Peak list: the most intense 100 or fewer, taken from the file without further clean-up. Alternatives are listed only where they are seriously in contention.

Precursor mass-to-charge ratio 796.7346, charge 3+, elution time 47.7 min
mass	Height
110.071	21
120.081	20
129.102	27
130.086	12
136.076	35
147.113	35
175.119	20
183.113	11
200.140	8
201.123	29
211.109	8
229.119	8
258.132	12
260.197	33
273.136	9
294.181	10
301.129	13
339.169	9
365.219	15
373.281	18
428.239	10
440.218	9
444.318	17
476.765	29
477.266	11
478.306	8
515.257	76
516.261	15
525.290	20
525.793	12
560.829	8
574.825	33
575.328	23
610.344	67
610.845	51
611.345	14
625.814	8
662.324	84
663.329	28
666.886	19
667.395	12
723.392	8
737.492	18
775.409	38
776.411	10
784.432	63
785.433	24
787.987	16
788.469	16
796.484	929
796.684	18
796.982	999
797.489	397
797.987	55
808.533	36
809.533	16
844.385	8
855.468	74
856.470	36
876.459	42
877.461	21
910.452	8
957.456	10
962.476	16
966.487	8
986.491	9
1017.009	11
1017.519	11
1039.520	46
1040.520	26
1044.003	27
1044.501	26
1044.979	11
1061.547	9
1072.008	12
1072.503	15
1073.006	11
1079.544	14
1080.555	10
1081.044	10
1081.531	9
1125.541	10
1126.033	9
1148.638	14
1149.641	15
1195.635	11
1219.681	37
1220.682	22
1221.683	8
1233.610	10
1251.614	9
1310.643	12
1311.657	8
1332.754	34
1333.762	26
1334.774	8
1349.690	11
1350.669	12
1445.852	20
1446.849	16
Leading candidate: EVQTINSHAVNGVYTIFPAGDR (0.99)
Modifications: none
Elemental formula: C105H162N30O34
Intensity explained: 14%
Labelled peaks:
175.12 → y1
515.26 → y5
258.13 → y5++
662.32 → y6
775.41 → y7
876.46 → y8
1039.52 → y9
229.12 → b2
1079.54 → b10
625.81 → b12++
1349.69 → b13
211.11 → b2-H2O
339.17 → b3-H2O
440.22 → b4-H2O
962.48 → b9-H2O
1061.55 → b10-H2O
201.12 → a2
110.07 → immonium H
120.08 → immonium F
136.08 → immonium Y
516.26 → y5 M+1
663.33 → y6 M+1
776.41 → y7 M+1
877.46 → y8 M+1
1040.52 → y9 M+1
1080.56 → b10 M+1

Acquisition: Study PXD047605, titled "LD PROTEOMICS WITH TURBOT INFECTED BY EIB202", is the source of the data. Taxon: Scophthalmus maximus. Conditions of this sample: material: liver lipid droplets; time: 48 hours post-injection; treatment: PBS injection (control). The proteins had been digested by trypsin. Setup: Q Exactive HF, HCD.